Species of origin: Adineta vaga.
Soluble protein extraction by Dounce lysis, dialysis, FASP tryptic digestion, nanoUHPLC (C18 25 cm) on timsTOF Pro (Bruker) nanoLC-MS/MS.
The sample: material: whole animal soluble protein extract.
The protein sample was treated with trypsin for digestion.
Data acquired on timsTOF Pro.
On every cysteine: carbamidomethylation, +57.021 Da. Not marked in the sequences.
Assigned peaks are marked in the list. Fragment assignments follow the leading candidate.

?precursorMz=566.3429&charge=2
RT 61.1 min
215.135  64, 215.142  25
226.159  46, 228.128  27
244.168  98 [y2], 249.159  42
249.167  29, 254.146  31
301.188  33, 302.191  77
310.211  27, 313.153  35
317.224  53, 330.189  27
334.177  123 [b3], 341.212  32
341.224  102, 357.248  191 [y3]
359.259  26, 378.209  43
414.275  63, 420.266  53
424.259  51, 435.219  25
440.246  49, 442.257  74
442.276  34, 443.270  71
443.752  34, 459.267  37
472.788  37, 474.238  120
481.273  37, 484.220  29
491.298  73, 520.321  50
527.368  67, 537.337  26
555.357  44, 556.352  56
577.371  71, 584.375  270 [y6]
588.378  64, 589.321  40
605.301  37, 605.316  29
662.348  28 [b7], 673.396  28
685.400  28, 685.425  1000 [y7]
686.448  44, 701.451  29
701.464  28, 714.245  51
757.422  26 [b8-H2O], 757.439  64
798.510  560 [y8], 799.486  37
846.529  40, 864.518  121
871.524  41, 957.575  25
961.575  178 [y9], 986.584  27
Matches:
#1 GLYITGGILPK (very strong)
Elemental formula: C54H90N12O14; Cleavages seen: 7 of 10; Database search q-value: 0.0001; Neutral mass: 1130.671 Da